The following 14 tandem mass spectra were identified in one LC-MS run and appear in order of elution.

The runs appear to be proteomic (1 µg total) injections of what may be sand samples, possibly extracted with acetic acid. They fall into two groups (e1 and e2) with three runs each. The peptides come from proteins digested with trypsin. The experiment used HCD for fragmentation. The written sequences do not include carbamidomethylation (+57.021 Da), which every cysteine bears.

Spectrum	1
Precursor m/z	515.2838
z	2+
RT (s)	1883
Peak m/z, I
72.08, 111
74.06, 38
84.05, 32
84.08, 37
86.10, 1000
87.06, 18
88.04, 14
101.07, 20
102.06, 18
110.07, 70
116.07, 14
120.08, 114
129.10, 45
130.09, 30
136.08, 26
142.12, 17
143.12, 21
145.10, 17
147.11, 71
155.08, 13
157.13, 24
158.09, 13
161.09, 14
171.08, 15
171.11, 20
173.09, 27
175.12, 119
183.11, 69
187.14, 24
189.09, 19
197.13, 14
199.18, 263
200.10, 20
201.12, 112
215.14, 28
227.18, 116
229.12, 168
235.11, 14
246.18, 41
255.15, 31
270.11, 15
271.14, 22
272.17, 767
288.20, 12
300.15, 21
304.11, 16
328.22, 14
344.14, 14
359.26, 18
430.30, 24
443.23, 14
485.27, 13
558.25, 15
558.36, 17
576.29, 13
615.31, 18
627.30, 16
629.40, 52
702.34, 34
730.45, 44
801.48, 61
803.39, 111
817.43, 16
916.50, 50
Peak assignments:
| m/z | ion |
|---|---|
| 175.12 | y1 |
| 272.17 | y2 |
| 615.31 | y5 |
| 702.34 | y6 |
| 803.39 | y7 |
| 227.18 | b2 |
| 328.22 | b3 |
| 158.09 | y1-NH3 |
| 255.15 | y2-NH3 |
| 199.18 | a2 |
| 161.09 | int. TS-CO |
| 171.08 | int. TS-H2O |
| 187.14 | int. LT-CO |
| 189.09 | int. TS |
| 197.13 | int. LT-H2O |
| 215.14 | int. LT |
| 304.11 | int. TSD |
| 344.14 | int. DID |
| 74.06 | T immonium |
| 86.10 | L/I immonium |
| 88.04 | D immonium |
Call: LLTSDIDPR, firm, 99%
Formula: C44H76N12O16
Calculated mass: 1028.5502 Da
Likely co-fragmented peptide: LDATAQALVK, charge 2, m/z 515.30; its peaks: y1 147.11, b2 229.12, y2 246.18, b3 300.15, y3 359.26, y4 430.30, y5 558.36, y6 629.40, y7 730.45, y8 801.48, y9 916.50

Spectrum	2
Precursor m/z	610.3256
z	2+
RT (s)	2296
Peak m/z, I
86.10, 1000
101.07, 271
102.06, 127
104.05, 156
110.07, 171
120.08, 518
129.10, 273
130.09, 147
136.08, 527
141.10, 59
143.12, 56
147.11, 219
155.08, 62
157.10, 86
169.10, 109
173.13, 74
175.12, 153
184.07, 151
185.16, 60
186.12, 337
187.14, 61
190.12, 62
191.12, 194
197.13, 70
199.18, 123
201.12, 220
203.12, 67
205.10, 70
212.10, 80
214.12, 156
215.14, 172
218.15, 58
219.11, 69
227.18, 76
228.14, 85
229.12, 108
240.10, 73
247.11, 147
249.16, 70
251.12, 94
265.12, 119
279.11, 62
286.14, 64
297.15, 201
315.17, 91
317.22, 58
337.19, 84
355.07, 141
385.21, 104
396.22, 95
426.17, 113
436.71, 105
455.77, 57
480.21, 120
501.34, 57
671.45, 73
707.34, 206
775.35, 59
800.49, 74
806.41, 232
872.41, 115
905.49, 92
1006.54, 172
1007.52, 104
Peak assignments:
| m/z | ion |
|---|---|
| 175.12 | y1 |
| 707.34 | y7 |
| 806.41 | y8 |
| 905.49 | y9 |
| 1006.54 | y10 |
| 214.12 | b2 |
| 315.17 | b3 |
| 297.15 | b3-H2O |
| 396.22 | b4-H2O |
| 186.12 | a2 |
| 102.06 | E immonium |
| 120.08 | F immonium |
Call: NVTVVGFEAAGR, good, 90%
Formula: C53H86N16O17
Calculated mass: 1218.6357 Da
Likely co-fragmented peptide: EYQEGLALVAK, charge 2, m/z 610.83; its peaks: y1 147.11, y2 218.15, y3 317.22, y5 501.34, y7 671.45, y8 800.49

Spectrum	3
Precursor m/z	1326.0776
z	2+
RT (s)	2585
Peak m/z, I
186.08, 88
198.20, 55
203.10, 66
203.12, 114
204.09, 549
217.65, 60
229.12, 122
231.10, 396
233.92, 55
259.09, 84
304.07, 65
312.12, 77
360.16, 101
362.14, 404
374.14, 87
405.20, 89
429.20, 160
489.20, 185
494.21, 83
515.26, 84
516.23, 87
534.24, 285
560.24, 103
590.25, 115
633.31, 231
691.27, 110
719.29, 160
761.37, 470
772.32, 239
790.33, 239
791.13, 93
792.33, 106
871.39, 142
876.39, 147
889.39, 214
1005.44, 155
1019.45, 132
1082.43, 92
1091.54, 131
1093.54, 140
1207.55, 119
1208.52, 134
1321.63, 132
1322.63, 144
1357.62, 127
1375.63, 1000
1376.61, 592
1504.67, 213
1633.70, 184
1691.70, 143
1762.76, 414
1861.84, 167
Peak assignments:
| m/z | ion |
|---|---|
| 405.20 | y3 |
| 534.24 | y4 |
| 633.31 | y5 |
| 761.37 | y7 |
| 876.39 | y8 |
| 1005.44 | y9 |
| 1207.55 | y11 |
| 1375.63 | y13 |
| 1504.67 | y14 |
| 1633.70 | y15 |
| 1762.76 | y16 |
| 1861.84 | y17 |
| 231.10 | b2 |
| 362.14 | b3 |
| 590.25 | b5 |
| 719.29 | b6 |
| 790.33 | b7 |
| 889.39 | b8 |
| 516.23 | y4-H2O |
| 1357.62 | y13-H2O |
| 772.32 | b7-H2O |
| 871.39 | b8-H2O |
| 203.10 | a2 |
| 229.12 | int. VE |
| 259.09 | int. EE |
| 360.16 | int. EMV |
| 429.20 | int. VEEA |
Call: TEMVEEAVEEEPATTEDGAVEEEK, firm, 99%
Formula: C108H171N25O50S
Calculated mass: 2650.1327 Da

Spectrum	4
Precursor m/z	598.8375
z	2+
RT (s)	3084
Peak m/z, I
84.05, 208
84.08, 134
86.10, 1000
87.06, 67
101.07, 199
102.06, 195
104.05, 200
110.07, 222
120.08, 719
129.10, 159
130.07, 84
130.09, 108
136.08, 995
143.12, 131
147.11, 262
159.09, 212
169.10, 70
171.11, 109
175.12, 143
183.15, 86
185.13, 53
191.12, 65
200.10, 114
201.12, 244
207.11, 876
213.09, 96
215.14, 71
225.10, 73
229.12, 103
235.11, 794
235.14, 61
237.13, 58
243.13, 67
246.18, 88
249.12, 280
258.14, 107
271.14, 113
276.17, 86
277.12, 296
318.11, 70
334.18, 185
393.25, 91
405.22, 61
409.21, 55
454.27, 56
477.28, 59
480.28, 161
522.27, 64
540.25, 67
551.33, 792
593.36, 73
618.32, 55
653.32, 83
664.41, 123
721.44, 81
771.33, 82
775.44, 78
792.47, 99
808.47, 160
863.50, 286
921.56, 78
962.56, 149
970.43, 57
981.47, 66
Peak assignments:
| m/z | ion |
|---|---|
| 147.11 | y1 |
| 246.18 | y2 |
| 393.25 | y3 |
| 480.28 | y4 |
| 593.36 | y5 |
| 664.41 | y6 |
| 792.47 | y7 |
| 863.50 | y8 |
| 962.56 | y9 |
| 235.11 | b2 |
| 334.18 | b3 |
| 405.22 | b4 |
| 129.10 | y1-H2O |
| 130.09 | y1-NH3 |
| 775.44 | y7-NH3 |
| 207.11 | a2 |
| 143.12 | int. VA-CO |
| 171.11 | int. VA |
| 185.13 | int. AL |
| 200.10 | int. AQ |
| 201.12 | int. LS |
| 271.14 | int. AQA |
| 84.05 | Q-NH3 immonium |
| 84.08 | K-NH3 immonium |
| 86.10 | L/I immonium |
| 101.07 | Q immonium |
| 120.08 | F immonium |
| 136.08 | Y immonium |
Call: AYVAQALSFVK, firm, 99%
Formula: C57H89N13O15
Calculated mass: 1195.6601 Da

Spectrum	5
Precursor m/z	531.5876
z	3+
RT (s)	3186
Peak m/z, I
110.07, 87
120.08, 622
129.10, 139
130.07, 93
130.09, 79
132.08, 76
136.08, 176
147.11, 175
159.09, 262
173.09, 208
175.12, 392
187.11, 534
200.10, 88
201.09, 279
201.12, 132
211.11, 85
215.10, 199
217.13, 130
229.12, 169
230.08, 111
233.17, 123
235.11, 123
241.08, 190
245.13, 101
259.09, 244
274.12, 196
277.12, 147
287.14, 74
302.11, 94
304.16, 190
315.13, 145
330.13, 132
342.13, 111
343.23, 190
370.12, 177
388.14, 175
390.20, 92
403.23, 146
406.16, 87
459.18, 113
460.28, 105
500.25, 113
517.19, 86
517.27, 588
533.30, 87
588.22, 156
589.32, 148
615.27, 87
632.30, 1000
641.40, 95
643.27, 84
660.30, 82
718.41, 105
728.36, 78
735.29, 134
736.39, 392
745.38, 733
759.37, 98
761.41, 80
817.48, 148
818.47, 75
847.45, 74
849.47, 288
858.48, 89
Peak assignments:
| m/z | ion |
|---|---|
| 175.12 | y1 |
| 304.16 | y2 |
| 403.23 | y3 |
| 517.27 | y4 |
| 632.30 | y5 |
| 745.38 | y6 |
| 858.48 | y7 |
| 201.09 | b2 |
| 330.13 | b3 |
| 459.18 | b4 |
| 588.22 | b5 |
| 735.29 | b6 |
| 287.14 | y2-NH3 |
| 500.25 | y4-NH3 |
| 615.27 | y5-NH3 |
| 728.36 | y6-NH3 |
| 173.09 | a2 |
| 201.12 | int. LD-CO |
| 229.12 | int. LD |
| 230.08 | int. DN |
| 241.08 | int. EE-H2O |
| 259.09 | int. EE |
| 277.12 | int. EF |
| 370.12 | int. EEE-H2O |
| 388.14 | int. EEE |
| 390.20 | int. EFL |
| 406.16 | int. EEF |
| 120.08 | F immonium |
Call: AEEEEFLLDNVER, firm, 99%
Formula: C68H105N17O27
Calculated mass: 1591.7366 Da

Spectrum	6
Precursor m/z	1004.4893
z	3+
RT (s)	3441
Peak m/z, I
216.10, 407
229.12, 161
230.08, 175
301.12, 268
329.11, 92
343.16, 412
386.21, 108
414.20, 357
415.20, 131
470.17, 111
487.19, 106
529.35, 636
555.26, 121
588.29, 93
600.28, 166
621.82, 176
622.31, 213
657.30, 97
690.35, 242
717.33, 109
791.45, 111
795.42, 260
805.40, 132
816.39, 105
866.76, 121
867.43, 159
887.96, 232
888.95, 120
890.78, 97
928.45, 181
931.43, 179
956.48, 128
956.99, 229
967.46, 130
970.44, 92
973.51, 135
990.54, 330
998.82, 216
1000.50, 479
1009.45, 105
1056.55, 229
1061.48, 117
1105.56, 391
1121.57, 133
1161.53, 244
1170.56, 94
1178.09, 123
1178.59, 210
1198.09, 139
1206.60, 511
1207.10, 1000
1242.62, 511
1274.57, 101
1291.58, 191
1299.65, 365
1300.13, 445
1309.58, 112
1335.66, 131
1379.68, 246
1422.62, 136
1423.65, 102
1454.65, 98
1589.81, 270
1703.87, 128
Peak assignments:
| m/z | ion |
|---|---|
| 529.35 | y4 |
| 791.45 | y6 |
| 990.54 | y8 |
| 1105.56 | y9 |
| 1242.62 | y10 |
| 621.82 | y10(2+) |
| 1379.68 | y11 |
| 690.35 | y11(2+) |
| 1589.81 | y13 |
| 795.42 | y13(2+) |
| 1703.87 | y14 |
| 887.96 | y15(2+) |
| 956.48 | y16(2+) |
| 1056.55 | y18(2+) |
| 1178.09 | y20(2+) |
| 1206.60 | y21(2+) |
| 1299.65 | y22(2+) |
| 928.45 | y24(3+) |
| 229.12 | b2 |
| 343.16 | b3 |
| 414.20 | b4 |
| 600.28 | b5 |
| 657.30 | b6 |
| 973.51 | y8-NH3 |
| 1198.09 | y21-NH3(2+) |
| 1291.58 | b12-NH3 |
| 386.21 | a4 |
| 998.82 | p-NH3(3+) |
| 230.08 | int. DN |
| 301.12 | int. DNA |
| 487.19 | int. DNAW |
| 622.31 | y10(2+) isotope |
| 956.99 | y16(2+) isotope |
| 1178.59 | y20(2+) isotope |
| 1207.10 | y21(2+) isotope |
Call: IDNAWGNEISHANPLHHDQAFDLQIR, firm, 99%
Formula: C132H195N41O41
Calculated mass: 3010.4434 Da

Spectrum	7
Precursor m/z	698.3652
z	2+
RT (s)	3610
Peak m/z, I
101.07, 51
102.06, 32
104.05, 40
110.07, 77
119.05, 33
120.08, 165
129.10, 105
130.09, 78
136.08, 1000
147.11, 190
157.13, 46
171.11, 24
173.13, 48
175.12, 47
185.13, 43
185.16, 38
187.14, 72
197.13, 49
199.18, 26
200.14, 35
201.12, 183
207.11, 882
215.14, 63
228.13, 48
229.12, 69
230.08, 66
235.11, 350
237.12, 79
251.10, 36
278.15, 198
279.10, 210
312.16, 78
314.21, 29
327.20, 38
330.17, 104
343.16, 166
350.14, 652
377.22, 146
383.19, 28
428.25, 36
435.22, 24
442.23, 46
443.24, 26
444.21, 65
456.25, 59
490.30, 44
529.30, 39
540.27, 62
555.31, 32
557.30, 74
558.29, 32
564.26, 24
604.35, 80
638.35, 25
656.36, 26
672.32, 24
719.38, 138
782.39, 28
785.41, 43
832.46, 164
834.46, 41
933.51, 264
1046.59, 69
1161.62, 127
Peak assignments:
| m/z | ion |
|---|---|
| 147.11 | y1 |
| 278.15 | y2 |
| 377.22 | y3 |
| 490.30 | y4 |
| 604.35 | y5 |
| 719.38 | y6 |
| 832.46 | y7 |
| 933.51 | y8 |
| 1046.59 | y9 |
| 1161.62 | y10 |
| 235.11 | b2 |
| 350.14 | b3 |
| 564.26 | b5 |
| 129.10 | y1-H2O |
| 130.09 | y1-NH3 |
| 207.11 | a2 |
| 187.14 | int. LT-CO |
| 197.13 | int. LT-H2O |
| 200.14 | int. NI-CO |
| 201.12 | int. DL-CO |
| 215.14 | int. LT |
| 228.13 | int. NI |
| 229.12 | int. DL |
| 230.08 | int. DN |
| 251.10 | int. YD-CO |
| 279.10 | int. YD |
| 312.16 | int. DLT-H2O |
| 327.20 | int. NIV |
| 330.17 | int. DLT |
| 343.16 | int. LDN |
| 442.23 | int. DNIV |
| 444.21 | int. TLDN |
| 456.25 | int. LDNI |
| 104.05 | M immonium |
| 136.08 | Y immonium |
Call: AYDLTLDNIVMK, firm, 99%
Formula: C62H102N14O20S
Calculated mass: 1394.7116 Da

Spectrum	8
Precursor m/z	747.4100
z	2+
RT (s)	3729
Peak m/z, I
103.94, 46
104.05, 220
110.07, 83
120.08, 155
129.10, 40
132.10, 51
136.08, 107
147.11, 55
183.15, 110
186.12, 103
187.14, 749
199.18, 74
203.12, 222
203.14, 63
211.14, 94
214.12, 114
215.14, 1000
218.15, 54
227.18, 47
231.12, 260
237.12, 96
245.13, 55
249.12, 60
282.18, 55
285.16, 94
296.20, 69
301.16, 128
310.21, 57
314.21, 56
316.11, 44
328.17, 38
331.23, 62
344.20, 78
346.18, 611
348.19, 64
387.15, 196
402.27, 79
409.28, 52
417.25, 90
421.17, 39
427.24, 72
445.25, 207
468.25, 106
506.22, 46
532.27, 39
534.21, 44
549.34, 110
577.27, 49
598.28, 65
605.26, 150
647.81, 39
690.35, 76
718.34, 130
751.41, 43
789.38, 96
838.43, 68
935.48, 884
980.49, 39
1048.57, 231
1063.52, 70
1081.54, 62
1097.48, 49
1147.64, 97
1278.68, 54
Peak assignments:
| m/z | ion |
|---|---|
| 147.11 | y1 |
| 218.15 | y2 |
| 331.23 | y3 |
| 402.27 | y4 |
| 549.34 | y5 |
| 751.41 | y7 |
| 838.43 | y8 |
| 935.48 | y9 |
| 468.25 | y9(2+) |
| 1048.57 | y10 |
| 1147.64 | y11 |
| 1278.68 | y12 |
| 215.14 | b2 |
| 346.18 | b3 |
| 445.25 | b4 |
| 129.10 | y1-H2O |
| 314.21 | y3-NH3 |
| 328.17 | b3-H2O |
| 427.24 | b4-H2O |
| 187.14 | a2 |
| 417.25 | a4 |
| 183.15 | int. LP-CO |
| 203.12 | int. MV-CO |
| 211.14 | int. LP |
| 231.12 | int. MV |
| 245.13 | int. LM |
| 310.21 | int. VLP |
| 344.20 | int. LMV |
| 387.15 | int. PSSD |
| 421.17 | int. SDFA |
| 605.26 | int. PSSDFA |
| 104.05 | M immonium |
| 120.08 | F immonium |
Call: TLMVLPSSDFALAK with an M+1 precursor, good, 90%
Formula: C68H113N15O20S
Calculated mass: 1491.8007 Da

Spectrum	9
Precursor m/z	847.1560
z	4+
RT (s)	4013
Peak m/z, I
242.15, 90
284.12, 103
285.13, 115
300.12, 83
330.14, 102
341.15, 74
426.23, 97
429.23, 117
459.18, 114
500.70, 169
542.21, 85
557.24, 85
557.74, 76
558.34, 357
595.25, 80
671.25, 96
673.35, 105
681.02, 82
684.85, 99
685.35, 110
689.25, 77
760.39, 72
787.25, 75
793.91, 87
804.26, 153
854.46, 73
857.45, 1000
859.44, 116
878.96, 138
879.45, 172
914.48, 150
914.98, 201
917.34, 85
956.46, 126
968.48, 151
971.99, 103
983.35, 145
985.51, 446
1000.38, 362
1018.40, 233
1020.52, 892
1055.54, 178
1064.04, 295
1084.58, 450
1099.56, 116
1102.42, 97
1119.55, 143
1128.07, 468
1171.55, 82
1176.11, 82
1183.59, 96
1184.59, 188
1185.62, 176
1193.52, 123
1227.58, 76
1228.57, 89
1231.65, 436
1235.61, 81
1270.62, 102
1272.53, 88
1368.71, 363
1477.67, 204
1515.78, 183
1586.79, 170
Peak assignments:
| m/z | ion |
|---|---|
| 558.34 | y5 |
| 673.35 | y6 |
| 760.39 | y7 |
| 857.45 | y8 |
| 429.23 | y8(2+) |
| 985.51 | y9 |
| 1084.58 | y10 |
| 1231.65 | y11 |
| 1368.71 | y12 |
| 684.85 | y12(2+) |
| 1515.78 | y13 |
| 1586.79 | y14 |
| 793.91 | y14(2+) |
| 878.96 | y16(2+) |
| 914.48 | y17(2+) |
| 971.99 | y18(2+) |
| 1020.52 | y19(2+) |
| 1064.04 | y20(2+) |
| 1099.56 | y21(2+) |
| 1128.07 | y22(2+) |
| 1184.59 | y23(2+) |
| 330.14 | b3 |
| 459.18 | b4 |
| 689.25 | b6 |
| 804.26 | b7 |
| 917.34 | b8 |
| 1018.40 | b9 |
| 968.48 | y9-NH3 |
| 1055.54 | y20-NH3(2+) |
| 1119.55 | y22-NH3(2+) |
| 1176.11 | y23-NH3(2+) |
| 787.25 | b7-NH3 |
| 1000.38 | b9-H2O |
| 242.15 | int. IGA |
| 284.12 | int. PDA |
| 285.13 | int. FH |
| 300.12 | int. SPD |
| 341.15 | int. PDAG |
| 685.35 | y12(2+) isotope |
| 914.98 | y17(2+) isotope |
Call: NSQEDDDLTIGASPDAGLAFHFVQPSDANVVR, firm, 99%
Formula: C145H221N41O53
Calculated mass: 3384.5858 Da

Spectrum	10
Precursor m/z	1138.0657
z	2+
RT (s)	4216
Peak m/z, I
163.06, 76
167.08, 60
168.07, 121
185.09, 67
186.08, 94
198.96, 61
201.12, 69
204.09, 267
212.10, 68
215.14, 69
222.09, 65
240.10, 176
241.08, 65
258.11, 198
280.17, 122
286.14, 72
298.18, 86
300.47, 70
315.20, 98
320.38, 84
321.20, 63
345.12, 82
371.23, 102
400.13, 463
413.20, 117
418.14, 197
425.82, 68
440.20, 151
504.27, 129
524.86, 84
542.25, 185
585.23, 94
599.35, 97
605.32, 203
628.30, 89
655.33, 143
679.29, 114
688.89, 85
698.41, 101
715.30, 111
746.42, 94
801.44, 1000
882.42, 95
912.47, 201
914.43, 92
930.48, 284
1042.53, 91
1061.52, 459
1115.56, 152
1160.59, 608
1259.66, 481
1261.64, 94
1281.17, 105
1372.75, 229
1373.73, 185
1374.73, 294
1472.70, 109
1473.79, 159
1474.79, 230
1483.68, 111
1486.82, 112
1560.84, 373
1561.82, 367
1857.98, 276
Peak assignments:
| m/z | ion |
|---|---|
| 504.27 | y4 |
| 605.32 | y5 |
| 801.44 | y7 |
| 930.48 | y8 |
| 1061.52 | y9 |
| 1160.59 | y10 |
| 1259.66 | y11 |
| 1372.75 | y12 |
| 1473.79 | y13 |
| 1560.84 | y14 |
| 1857.98 | y17 |
| 258.11 | b2 |
| 418.14 | b3 |
| 1115.56 | b10 |
| 371.23 | y3-H2O |
| 912.47 | y8-H2O |
| 240.10 | b2-H2O |
| 241.08 | b2-NH3 |
| 400.13 | b3-H2O |
| 167.08 | int. PS-H2O |
| 185.09 | int. PS |
| 201.12 | int. SL |
| 215.14 | int. TL |
| 280.17 | int. PSL-H2O |
| 298.18 | int. PSL |
| 345.12 | int. CPS |
| 413.20 | int. PVTD |
| 542.25 | int. PVTDE |
| 599.35 | int. PSLSTL |
| 655.33 | int. PVTDEL |
| 1474.79 | y13 isotope |
Call: EQCPSLSTLVVMEPVTDELK, firm, 99%
Formula: C97H163N23O35S2
Calculated mass: 2274.1123 Da

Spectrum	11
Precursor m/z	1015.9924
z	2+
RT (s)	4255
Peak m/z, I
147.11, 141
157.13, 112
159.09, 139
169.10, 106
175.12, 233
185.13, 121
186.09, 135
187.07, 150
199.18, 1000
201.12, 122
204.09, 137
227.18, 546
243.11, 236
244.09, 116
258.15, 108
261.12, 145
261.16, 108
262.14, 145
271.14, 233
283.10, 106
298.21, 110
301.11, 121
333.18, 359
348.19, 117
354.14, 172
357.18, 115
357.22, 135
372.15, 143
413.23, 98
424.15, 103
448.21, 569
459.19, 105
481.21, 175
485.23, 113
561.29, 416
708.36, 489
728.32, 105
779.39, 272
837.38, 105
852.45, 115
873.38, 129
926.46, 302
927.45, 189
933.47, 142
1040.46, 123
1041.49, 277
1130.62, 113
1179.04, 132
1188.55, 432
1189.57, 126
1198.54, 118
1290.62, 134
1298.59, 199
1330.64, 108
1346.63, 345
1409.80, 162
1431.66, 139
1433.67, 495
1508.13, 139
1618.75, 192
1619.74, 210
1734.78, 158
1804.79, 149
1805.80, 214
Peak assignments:
| m/z | ion |
|---|---|
| 147.11 | y1 |
| 262.14 | y2 |
| 333.18 | y3 |
| 448.21 | y4 |
| 561.29 | y5 |
| 708.36 | y6 |
| 779.39 | y7 |
| 926.46 | y8 |
| 1041.49 | y9 |
| 1188.55 | y10 |
| 1346.63 | y12 |
| 1433.67 | y13 |
| 1618.75 | y15 |
| 1804.79 | y17 |
| 227.18 | b2 |
| 298.21 | b3 |
| 413.23 | b4 |
| 199.18 | a2 |
| 157.13 | int. IA-CO |
| 185.13 | int. IA |
| 186.09 | int. GQ |
| 187.07 | int. AD |
| 244.09 | int. ADG |
| 261.16 | int. FI |
| 301.11 | int. DGQ |
| 357.18 | int. IADG |
| 372.15 | int. ADGQ |
| 481.21 | int. FDFA |
| 1619.74 | y15 isotope |
| 1805.80 | y17 isotope |
Call: LIADGQSGTFDFAFIDADK, firm, 99%
Formula: C92H135N21O31
Calculated mass: 2029.9633 Da

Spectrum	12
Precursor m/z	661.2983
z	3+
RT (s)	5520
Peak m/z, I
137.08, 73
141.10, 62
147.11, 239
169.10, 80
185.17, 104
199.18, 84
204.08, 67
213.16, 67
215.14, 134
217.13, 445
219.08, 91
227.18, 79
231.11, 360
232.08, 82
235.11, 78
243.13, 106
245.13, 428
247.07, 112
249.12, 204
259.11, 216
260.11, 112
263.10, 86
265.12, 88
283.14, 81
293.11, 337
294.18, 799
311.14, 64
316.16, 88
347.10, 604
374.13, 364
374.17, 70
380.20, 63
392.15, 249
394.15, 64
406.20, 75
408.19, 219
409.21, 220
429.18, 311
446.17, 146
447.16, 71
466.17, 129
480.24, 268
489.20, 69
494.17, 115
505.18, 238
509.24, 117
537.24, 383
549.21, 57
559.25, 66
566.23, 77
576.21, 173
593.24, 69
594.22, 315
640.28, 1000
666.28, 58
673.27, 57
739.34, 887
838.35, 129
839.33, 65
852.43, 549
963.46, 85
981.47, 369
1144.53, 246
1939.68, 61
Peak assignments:
| m/z | ion |
|---|---|
| 147.11 | y1 |
| 294.18 | y2 |
| 409.21 | y3 |
| 480.24 | y4 |
| 640.28 | y5 |
| 739.34 | y6 |
| 852.43 | y7 |
| 981.47 | y8 |
| 1144.53 | y9 |
| 392.15 | b3 |
| 594.22 | b5 |
| 838.35 | b7 |
| 963.46 | y8-H2O |
| 259.11 | b2-H2O |
| 374.13 | b3-H2O |
| 505.18 | b4-H2O |
| 576.21 | b5-H2O |
| 249.12 | a2 |
| 566.23 | a5 |
| 141.10 | int. AP-CO |
| 169.10 | int. AP |
| 185.17 | int. LV-CO |
| 204.08 | int. CA-CO |
| 213.16 | int. LV |
| 215.14 | int. EL-CO |
| 217.13 | int. PF-CO |
| 219.08 | int. DM-CO |
| 232.08 | int. CA |
| 235.11 | int. FD-CO |
| 243.13 | int. EL |
| 245.13 | int. PF |
| 247.07 | int. DM |
| 260.11 | int. VC |
| 263.10 | int. FD |
| 265.12 | int. YE-CO |
| 283.14 | int. FY-CO |
| 293.11 | int. YE |
| 311.14 | int. FY |
| 316.16 | int. APF |
| 347.10 | int. CAD |
| 406.20 | int. YEL |
| 408.19 | int. PFY |
| 446.17 | int. VCAD |
| 494.17 | int. CADF |
| 537.24 | int. PFYE |
Call: EFDMAPFYELVCADFK, firm, 99%
Formula: C92H128N18O27S2
Calculated mass: 1980.8638 Da

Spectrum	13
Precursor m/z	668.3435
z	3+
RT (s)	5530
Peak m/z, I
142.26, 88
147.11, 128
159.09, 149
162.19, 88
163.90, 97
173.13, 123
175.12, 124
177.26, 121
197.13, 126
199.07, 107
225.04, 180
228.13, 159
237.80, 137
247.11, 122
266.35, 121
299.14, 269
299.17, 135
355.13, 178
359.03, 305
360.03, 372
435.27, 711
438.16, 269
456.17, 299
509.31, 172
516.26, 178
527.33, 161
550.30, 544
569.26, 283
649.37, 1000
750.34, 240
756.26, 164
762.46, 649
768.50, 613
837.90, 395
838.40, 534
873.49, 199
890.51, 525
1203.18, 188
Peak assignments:
| m/z | ion |
|---|---|
| 175.12 | y1 |
| 435.27 | y3 |
| 550.30 | y4 |
| 649.37 | y5 |
| 762.46 | y6 |
| 890.51 | y7 |
| 750.34 | b6 |
| 873.49 | y7-NH3 |
| 355.13 | b3-H2O |
| 456.17 | b4-H2O |
| 569.26 | b5-H2O |
| 228.13 | int. VQ |
Call: EDQTLYYTVQLVDLFR, good, 90%
Formula: C92H139N21O29
Calculated mass: 2002.0048 Da

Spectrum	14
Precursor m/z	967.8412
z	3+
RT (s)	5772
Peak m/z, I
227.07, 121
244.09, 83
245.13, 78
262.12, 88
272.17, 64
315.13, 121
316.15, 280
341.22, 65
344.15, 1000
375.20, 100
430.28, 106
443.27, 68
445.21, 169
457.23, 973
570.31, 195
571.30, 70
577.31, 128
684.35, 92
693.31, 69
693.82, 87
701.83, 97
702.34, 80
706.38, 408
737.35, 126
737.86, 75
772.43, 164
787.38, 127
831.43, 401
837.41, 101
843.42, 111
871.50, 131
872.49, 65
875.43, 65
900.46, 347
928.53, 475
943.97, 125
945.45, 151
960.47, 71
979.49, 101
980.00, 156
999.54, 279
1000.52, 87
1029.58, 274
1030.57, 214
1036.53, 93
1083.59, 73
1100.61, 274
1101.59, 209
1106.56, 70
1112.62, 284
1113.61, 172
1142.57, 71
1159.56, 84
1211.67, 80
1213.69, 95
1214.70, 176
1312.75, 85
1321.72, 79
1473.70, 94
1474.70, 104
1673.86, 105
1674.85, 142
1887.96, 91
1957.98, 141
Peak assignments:
| m/z | ion |
|---|---|
| 706.38 | y6 |
| 843.42 | y7 |
| 900.46 | y8 |
| 999.54 | y9 |
| 1112.62 | y10 |
| 1211.67 | y11 |
| 1312.75 | y12 |
| 1673.86 | y16 |
| 837.41 | y16(2+) |
| 943.97 | y19(2+) |
| 1957.98 | y20 |
| 979.49 | y20(2+) |
| 344.15 | b3 |
| 457.23 | b4 |
| 570.31 | b5 |
| 684.35 | b6 |
| 831.43 | b7 |
| 227.07 | b2-H2O |
| 316.15 | a3 |
| 245.13 | int. PF |
| 262.12 | int. NF |
| 341.22 | int. LLN |
| 375.20 | int. LNF |
Call: [Acetyl]-SDVLLNFIAGGVGGSCTVIVGHPFDTVK, good, 90%
Formula: C130H205N33O40S
Calculated mass: 2900.4742 Da
Likely co-fragmented peptide: SGSNVSQGDITIQDAVLLATGVNIDVVGR, charge 3, m/z 966.85; its peaks: y4 430.28, b5 445.21, y7 772.43, y8 871.50, y9 928.53, b12 1159.56, y12 1213.69